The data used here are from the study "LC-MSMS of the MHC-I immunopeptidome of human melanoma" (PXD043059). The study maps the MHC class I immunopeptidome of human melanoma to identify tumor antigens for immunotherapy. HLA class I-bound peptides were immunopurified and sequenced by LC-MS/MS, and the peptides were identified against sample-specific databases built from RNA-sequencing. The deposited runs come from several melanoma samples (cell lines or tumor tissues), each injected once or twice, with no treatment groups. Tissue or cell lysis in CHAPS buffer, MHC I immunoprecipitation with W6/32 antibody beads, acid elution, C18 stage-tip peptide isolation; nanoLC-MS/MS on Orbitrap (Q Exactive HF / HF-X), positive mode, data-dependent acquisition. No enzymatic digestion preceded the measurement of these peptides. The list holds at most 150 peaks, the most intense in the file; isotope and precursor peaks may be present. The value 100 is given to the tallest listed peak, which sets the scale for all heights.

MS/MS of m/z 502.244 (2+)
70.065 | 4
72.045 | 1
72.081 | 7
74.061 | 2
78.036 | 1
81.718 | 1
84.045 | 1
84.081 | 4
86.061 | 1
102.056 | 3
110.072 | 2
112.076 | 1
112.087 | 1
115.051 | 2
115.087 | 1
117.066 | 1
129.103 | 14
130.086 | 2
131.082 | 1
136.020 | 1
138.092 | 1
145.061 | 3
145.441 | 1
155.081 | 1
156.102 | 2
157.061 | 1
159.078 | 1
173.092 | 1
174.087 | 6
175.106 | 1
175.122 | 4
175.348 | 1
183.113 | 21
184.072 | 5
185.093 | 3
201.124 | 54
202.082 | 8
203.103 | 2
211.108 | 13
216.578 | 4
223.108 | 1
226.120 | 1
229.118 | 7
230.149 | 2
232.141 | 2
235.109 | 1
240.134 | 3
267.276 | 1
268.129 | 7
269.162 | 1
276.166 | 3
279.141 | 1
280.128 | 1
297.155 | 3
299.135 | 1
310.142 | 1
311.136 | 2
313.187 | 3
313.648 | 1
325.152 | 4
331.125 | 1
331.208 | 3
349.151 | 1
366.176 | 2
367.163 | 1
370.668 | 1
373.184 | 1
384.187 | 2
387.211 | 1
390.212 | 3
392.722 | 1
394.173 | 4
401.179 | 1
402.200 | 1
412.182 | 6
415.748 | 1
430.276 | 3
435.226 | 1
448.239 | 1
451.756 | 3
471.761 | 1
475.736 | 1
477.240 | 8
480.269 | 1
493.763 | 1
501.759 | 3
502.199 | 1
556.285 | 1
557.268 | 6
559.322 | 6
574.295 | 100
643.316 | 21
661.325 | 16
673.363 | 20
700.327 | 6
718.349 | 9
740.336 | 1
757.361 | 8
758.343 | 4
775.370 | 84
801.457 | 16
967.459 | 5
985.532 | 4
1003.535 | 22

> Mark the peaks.
y1 = 175.122, y2 = 276.166, y3 = 390.212, y4 = 477.240, y5 = 574.295, y6 = 661.325, y7 = 718.349, y8 = 775.370, b2 = 229.118, y3-NH3 = 373.184, y5-H2O = 556.285, y5-NH3 = 557.268, y5-NH3++ = 279.141, y6-H2O = 643.316, y8-H2O = 757.361, y8-NH3 = 758.343, b2-H2O = 211.108, b3-H2O = 268.129, b4-H2O = 325.152, b5-H2O = 412.182, a1 = 102.056, a2 = 201.124, int GG = 115.051, int GS-CO = 117.066, int GS = 145.061, int SN-CO = 174.087, int SN-H2O = 184.072, int SP = 185.093, int SN = 202.082, int PSN = 299.135, immonium P = 70.065, immonium V = 72.081, immonium T = 74.061, immonium E-H2O = 84.045, immonium R-NH3 = 112.087

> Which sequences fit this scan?
#1 EVGGSPSNTR: 99%
Apparently also in the isolation window: TTKNEVVGR (2+, m/z 502.28): b2 = 203.103, y2 = 232.141, y3 = 331.208, y4 = 430.276, y5 = 559.322, y6 = 673.363, y7 = 801.457